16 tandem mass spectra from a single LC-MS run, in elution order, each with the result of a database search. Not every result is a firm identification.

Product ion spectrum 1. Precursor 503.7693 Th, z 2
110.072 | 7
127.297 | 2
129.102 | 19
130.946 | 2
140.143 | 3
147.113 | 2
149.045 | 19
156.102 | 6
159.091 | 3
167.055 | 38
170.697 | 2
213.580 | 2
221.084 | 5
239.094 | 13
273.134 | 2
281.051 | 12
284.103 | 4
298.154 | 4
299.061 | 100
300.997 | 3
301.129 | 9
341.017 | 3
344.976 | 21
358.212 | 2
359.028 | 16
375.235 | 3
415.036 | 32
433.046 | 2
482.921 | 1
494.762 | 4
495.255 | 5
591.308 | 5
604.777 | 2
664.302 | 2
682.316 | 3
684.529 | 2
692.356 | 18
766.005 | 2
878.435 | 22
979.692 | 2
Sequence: KWTSEK[Lactyl]R
Certainty: highly likely
Theoretical neutral mass: 1005.5243 Da
Bond coverage: 4 of 6
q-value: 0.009
Residues the ladder does not order: S4-E5, K6-R7
Fragment annotation: 159.091: immonium W, 298.154: b2-NH3, 358.212: y2-NH3, 375.235: y2, 494.762: p-H2O^2, 495.255: p-NH3^2, 591.308: y4, 692.356: y5, 878.435: y6

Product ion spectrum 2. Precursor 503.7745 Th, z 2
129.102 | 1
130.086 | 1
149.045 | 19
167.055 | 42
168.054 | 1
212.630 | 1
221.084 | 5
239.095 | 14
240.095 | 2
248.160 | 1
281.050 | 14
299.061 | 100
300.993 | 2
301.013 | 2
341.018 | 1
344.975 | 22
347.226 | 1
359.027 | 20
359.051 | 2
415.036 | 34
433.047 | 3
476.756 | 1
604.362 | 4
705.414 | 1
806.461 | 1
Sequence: EATTGK[Lactyl]VTK
Certainty: about even
Fragment annotation: 129.102: y1-H2O, 130.086: y1-NH3, 248.160: y2, 347.226: y3, 604.362: y5, 705.414: y6, 806.461: y7

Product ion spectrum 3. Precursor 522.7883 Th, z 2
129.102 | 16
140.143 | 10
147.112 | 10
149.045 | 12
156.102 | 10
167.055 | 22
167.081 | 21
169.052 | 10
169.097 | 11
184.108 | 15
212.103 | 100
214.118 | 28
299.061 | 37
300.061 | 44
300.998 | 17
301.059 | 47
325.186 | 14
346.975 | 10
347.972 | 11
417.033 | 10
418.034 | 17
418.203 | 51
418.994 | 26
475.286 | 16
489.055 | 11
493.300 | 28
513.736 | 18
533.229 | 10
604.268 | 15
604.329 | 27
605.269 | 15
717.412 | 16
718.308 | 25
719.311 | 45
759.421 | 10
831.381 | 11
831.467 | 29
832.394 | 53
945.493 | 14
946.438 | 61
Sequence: VNNLEK[Lactyl]QK
Certainty: about even
Fragment annotation: 129.102: y1-H2O, 147.112: y1, 214.118: b2, 475.286: y3, 604.329: y4, 717.412: y5, 945.493: y7

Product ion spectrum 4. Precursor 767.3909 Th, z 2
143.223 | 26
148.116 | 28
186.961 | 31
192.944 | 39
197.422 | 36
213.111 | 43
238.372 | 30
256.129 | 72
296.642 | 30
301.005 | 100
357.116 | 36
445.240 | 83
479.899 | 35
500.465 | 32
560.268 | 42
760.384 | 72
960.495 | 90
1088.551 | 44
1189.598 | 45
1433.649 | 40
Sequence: ATTATQK[Lactyl]TVDGPSGK
Certainty: about even
Fragment annotation: 256.129: b3-H2O, 445.240: y5, 560.268: y6, 760.384: y8, 960.495: y9, 1088.551: y10, 1189.598: y11

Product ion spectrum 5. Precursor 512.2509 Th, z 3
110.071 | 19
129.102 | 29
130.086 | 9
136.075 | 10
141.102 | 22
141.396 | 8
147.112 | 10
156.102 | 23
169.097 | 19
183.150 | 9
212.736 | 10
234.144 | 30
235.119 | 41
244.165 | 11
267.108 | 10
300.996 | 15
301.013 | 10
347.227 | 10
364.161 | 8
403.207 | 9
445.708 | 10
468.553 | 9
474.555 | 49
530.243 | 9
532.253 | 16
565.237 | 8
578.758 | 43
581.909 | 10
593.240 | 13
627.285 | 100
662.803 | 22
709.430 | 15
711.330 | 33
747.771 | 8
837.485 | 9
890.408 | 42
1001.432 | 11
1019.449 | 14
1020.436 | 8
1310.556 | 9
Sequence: LPAPHEPK[Lactyl]DDESK
Certainty: highly likely
Theoretical neutral mass: 1533.7311 Da
Bond coverage: 9 of 12
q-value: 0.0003
From protein: Alpha-1,4 glucan phosphorylase (LOC113206561, A0A6J1SCP9)
Residues the ladder does not order: P7-K8, D9-E11
Fragment annotation: 110.071: immonium H, 129.102: y1-H2O, 130.086: y1-NH3, 141.102: int PA-CO, 147.112: y1, 169.097: int PA, 183.150: a2, 234.144: y2, 235.119: int PH, 267.108: int HE, 364.161: int PHE, 403.207: int PAPH, 445.708: y7^2, 474.555: y12^3, 532.253: int PAPHE, 578.758: y9^2, 593.240: y5, 627.285: y10^2, 662.803: y11^2, 711.330: y12^2, 890.408: y7, 1001.432: y8-H2O, 1019.449: y8

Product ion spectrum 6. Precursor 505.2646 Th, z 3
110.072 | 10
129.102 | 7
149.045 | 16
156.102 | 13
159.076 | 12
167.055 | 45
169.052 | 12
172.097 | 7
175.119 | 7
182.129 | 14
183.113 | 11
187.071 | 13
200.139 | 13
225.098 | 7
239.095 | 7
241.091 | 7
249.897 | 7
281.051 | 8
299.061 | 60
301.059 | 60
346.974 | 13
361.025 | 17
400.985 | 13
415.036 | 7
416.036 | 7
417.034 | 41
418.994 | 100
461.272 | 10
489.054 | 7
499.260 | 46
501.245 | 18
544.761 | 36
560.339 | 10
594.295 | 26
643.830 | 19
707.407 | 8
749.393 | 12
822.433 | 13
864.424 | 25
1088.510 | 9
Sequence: QVVVSHDK[Lactyl]NLM[Oxidation]R
Certainty: more likely than not
Fragment annotation: 110.072: immonium H, 175.119: y1, 200.139: a2, 499.260: p-H2O^3, 501.245: y7^2, 544.761: y8^2, 594.295: y9^2, 643.830: y10^2, 749.393: y5, 864.424: y6, 1088.510: y8

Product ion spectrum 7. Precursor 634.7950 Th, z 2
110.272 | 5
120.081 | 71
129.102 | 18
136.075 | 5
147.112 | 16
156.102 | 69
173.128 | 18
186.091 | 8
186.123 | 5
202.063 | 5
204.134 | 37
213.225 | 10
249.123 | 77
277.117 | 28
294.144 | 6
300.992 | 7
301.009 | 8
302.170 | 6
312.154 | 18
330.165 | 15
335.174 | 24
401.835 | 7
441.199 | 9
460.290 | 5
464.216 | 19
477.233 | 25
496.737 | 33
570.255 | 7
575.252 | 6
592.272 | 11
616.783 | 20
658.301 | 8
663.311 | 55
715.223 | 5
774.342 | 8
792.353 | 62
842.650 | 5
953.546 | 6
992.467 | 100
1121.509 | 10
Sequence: FEK[Lactyl]EAQEMGK
Certainty: highly likely
Theoretical neutral mass: 1267.5755 Da
Bond coverage: 9 of 9
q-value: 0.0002
Residues the ladder does not order: none
Fragment annotation: 120.081: immonium F, 129.102: y1-H2O, 147.112: y1, 186.123: y2-H2O, 204.134: y2, 249.123: a2, 277.117: b2, 302.170: int EK[Lactyl]-CO, 312.154: int EK[Lactyl]-H2O, 330.165: int EK[Lactyl], 335.174: y3, 464.216: y4, 477.233: b3, 496.737: y8^2, 575.252: y5-NH3, 592.272: y5, 663.311: y6, 774.342: y7-H2O, 792.353: y7, 992.467: y8, 1121.509: y9

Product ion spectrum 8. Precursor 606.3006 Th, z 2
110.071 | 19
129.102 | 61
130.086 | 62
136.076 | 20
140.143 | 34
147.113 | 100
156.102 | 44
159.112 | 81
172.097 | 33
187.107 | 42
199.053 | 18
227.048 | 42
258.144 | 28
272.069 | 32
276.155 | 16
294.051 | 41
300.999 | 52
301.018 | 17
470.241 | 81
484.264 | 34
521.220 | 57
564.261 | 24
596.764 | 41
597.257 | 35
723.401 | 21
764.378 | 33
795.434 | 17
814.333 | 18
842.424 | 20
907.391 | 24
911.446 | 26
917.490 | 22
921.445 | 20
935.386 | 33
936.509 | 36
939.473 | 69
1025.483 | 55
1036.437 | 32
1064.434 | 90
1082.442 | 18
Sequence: SVNFK[Lactyl]DASSGK
Certainty: more likely than not
Fragment annotation: 129.102: y1-H2O, 130.086: y1-NH3, 147.113: y1, 159.112: a2, 187.107: b2, 564.261: y6, 764.378: y7, 911.446: y8, 1025.483: y9

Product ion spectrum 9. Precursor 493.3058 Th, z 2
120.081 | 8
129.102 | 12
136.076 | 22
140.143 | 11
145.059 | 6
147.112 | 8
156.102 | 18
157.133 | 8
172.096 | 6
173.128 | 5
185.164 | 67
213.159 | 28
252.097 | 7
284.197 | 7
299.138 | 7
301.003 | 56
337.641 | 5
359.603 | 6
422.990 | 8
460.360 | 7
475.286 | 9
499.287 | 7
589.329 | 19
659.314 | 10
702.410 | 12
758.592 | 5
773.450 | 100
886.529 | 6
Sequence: VIAINK[Lactyl]AGK
Certainty: more likely than not
Fragment annotation: 129.102: y1-H2O, 147.112: y1, 185.164: a2, 213.159: b2, 284.197: b3, 475.286: y4, 499.287: int AINK[Lactyl], 589.329: y5, 702.410: y6, 773.450: y7, 886.529: y8

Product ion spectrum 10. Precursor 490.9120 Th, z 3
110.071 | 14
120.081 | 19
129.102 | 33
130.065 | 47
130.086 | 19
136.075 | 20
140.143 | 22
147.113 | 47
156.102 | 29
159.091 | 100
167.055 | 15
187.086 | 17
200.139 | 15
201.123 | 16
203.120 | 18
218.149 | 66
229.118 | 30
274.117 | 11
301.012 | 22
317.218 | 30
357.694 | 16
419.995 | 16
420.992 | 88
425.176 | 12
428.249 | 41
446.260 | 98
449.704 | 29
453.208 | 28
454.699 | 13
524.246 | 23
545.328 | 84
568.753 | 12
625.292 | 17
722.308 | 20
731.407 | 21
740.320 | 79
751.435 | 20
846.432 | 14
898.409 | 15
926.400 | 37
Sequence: DK[Lactyl]HATDWVEVAK
Certainty: highly likely
Theoretical neutral mass: 1469.7151 Da
Bond coverage: 9 of 11
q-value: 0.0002
From protein: Twitchin isoform X2 (LOC113201767, A0A9C6X3R7)
Residues the ladder does not order: D1-H3
Fragment annotation: 110.071: immonium H, 129.102: y1-H2O, 130.086: y1-NH3, 147.113: y1, 159.091: immonium W, 200.139: y2-H2O, 201.123: y2-NH3, 218.149: y2, 229.118: int VE, 317.218: y3, 357.694: y6-NH3^2, 425.176: int HATD, 428.249: y4-H2O, 446.260: y4, 453.208: b3, 454.699: b7-H2O^2, 524.246: b4, 545.328: y5, 568.753: b9-H2O^2, 625.292: b5, 722.308: b6-H2O, 731.407: y6, 740.320: b6, 846.432: y7, 898.409: a7, 926.400: b7

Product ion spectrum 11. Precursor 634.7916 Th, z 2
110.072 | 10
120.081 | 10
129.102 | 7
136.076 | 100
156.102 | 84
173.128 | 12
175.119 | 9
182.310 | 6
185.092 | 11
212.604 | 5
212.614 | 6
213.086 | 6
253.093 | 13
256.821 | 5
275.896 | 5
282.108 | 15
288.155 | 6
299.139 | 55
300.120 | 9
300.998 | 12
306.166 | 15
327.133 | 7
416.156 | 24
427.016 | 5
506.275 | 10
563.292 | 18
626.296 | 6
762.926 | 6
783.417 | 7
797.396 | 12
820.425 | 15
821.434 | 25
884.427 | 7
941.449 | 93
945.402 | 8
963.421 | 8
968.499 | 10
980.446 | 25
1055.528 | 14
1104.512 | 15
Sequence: YYGSYQSMLR at M+1
Certainty: almost certain
Theoretical neutral mass: 1266.5703 Da
Bond coverage: 6 of 9
Residues the ladder does not order: Y5-Q6, S7-L9
Fragment annotation: 136.076: immonium Y, 175.119: y1, 299.139: a2, 327.133: b2, 506.275: y4, 797.396: y6, 884.427: y7, 941.449: y8, 1104.512: y9

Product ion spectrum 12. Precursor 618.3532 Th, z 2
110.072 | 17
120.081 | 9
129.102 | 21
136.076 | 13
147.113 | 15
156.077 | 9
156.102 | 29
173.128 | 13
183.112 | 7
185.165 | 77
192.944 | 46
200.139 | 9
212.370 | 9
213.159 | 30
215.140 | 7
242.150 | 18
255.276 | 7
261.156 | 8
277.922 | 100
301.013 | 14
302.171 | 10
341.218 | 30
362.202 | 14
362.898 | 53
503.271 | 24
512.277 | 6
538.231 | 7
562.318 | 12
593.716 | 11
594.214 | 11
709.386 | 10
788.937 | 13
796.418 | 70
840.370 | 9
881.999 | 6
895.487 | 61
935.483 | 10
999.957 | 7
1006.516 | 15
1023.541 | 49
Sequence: VLQVSFK[Lactyl]TNK
Certainty: highly likely
Theoretical neutral mass: 1234.6921 Da
Bond coverage: 8 of 9
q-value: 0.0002
Residues the ladder does not order: V1-L2
Fragment annotation: 120.081: immonium F, 129.102: y1-H2O, 147.113: y1, 185.165: a2, 213.159: b2, 242.150: int LQ, 261.156: y2, 302.171: int K[Lactyl]T, 341.218: b3, 362.202: y3, 503.271: y8-H2O^2, 512.277: y8^2, 562.318: y4, 709.386: y5, 796.418: y6, 895.487: y7, 1006.516: y8-NH3, 1023.541: y8

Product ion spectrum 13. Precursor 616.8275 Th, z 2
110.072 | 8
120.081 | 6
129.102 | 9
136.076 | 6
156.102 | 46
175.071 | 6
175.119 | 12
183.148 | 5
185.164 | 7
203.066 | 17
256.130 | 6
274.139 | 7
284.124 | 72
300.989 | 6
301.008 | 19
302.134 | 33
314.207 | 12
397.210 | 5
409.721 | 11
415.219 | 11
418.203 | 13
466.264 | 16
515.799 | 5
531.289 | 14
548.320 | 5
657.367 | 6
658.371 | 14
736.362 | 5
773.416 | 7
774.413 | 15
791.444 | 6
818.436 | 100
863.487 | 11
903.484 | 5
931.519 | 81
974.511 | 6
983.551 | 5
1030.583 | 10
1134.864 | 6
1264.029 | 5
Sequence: DSVLK[Lactyl]SLNER
Certainty: highly likely
Theoretical neutral mass: 1231.6408 Da
Bond coverage: 6 of 9
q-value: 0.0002
Residues the ladder does not order: D1-S2, K5-S6, N8-E9
Fragment annotation: 175.071: a2, 175.119: y1, 203.066: b2, 274.139: a3, 284.124: b3-H2O, 302.134: b3, 314.207: int LK[Lactyl], 397.210: b4-H2O, 409.721: y6^2, 415.219: b4, 418.203: y3, 466.264: y7^2, 515.799: y8^2, 531.289: y4, 818.436: y6, 931.519: y7, 1030.583: y8

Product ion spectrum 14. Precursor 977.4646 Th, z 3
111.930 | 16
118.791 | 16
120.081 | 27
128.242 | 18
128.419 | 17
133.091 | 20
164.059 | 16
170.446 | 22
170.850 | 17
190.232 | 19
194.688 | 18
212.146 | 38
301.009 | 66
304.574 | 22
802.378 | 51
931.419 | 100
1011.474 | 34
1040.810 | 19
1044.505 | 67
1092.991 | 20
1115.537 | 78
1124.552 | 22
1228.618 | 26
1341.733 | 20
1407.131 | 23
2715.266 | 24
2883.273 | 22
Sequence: ETHIK[hydroxyisobutyryl]ADQ[Deamidated]PSSGEFSLALEDNNGGAVR at M+1
Certainty: less likely
Fragment annotation: 120.081: immonium F, 802.378: y8, 931.419: y9, 1044.505: y10, 1115.537: y11, 1228.618: y12

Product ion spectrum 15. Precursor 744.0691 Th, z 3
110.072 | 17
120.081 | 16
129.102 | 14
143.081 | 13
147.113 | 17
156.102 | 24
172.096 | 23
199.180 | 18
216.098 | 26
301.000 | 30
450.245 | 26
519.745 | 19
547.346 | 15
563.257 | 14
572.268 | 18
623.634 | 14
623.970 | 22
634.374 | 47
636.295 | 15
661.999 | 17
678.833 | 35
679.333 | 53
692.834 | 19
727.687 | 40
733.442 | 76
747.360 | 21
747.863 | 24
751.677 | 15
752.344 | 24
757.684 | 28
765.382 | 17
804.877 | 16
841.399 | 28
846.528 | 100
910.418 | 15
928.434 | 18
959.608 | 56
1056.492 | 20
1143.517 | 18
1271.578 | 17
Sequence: AAAVHPMYSQSQLLVSK[hydroxyisobutyryl]ALK at M+2
Certainty: about even
Fragment annotation: 110.072: immonium H, 129.102: y1-H2O, 143.081: b2, 147.113: y1, 450.245: b5, 519.745: b10-H2O^2, 563.257: b11-H2O^2, 572.268: b11^2, 636.295: b12^2, 692.834: b13^2, 841.399: b8, 910.418: b9-H2O, 928.434: b9, 1056.492: b10, 1143.517: b11, 1271.578: b12

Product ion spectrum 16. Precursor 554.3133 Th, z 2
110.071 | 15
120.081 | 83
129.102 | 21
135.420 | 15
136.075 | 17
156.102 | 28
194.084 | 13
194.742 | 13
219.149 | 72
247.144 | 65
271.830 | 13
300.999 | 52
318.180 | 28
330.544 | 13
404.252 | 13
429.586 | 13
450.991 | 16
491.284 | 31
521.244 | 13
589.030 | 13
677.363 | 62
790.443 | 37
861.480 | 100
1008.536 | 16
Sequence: VFALWSK[Lactyl]GK
Certainty: highly likely
Theoretical neutral mass: 1106.6124 Da
Bond coverage: 6 of 8
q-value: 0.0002
Residues the ladder does not order: K7-K9
Fragment annotation: 120.081: immonium F, 129.102: y1-H2O, 219.149: a2, 247.144: b2, 318.180: b3, 404.252: y3, 491.284: y4, 677.363: y5, 790.443: y6, 861.480: y7, 1008.536: y8

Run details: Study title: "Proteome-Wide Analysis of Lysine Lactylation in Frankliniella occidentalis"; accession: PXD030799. The biological source of the sample is Frankliniella sp. BIOUG14947-G11. Survey of lysine lactylation across the proteome of the western flower thrips, a vector of plant viruses. Whole thrips proteins were digested and lactylated peptides were enriched with an anti-lactyllysine antibody; there are no experimental groups. Experimental condition: material: whole insect; extract: anti-lactyllysine immunoaffinity enrichment. For digestion, trypsin was used. Mass spectrometer Q Exactive HF, fragmentation HCD.